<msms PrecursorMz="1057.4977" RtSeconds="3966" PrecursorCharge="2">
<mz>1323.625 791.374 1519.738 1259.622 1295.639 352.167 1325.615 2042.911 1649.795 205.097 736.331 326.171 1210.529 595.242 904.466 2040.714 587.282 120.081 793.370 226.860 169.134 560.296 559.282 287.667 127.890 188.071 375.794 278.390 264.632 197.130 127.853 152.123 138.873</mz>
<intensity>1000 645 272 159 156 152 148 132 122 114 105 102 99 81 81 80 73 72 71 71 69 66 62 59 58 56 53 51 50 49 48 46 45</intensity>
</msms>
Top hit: LSDRSGM[Oxidation]TTGSTLPVEGGFW, 0.90
Mods: oxidation on M7
Matched intensity: 68%
Backbone bonds with an ion: 6 of 19
Protein: L-xylulose reductase (DCXR, Q7Z4W1)
Position in protein: 223-242
Taxon: Homo sapiens
Peak annotations: F immonium 120.08, PV-CO internal 169.13, PV internal 197.13, y1 205.10, PVE internal 326.17, y2 352.17, b5 559.28, PVEGGF internal 587.28, y5 595.24, y7 791.37, y8 904.47, b12 1210.53, b13-CH4SO 1259.62, b13 1323.63, b15 1519.74

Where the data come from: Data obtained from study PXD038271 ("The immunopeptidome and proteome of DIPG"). The biological source of the sample is Homo sapiens. Experimental condition: strain: SU-DIPG38; material: cultured cells; health: diffuse intrinsic pontine glioma; medium: tumor stem medium; extract: HLA-A2 peptide pull-down (BB7.2); method: Q Exactive Plus, nanoLC-MS/MS DDA. Take into account that no protease digestion was applied to these peptides.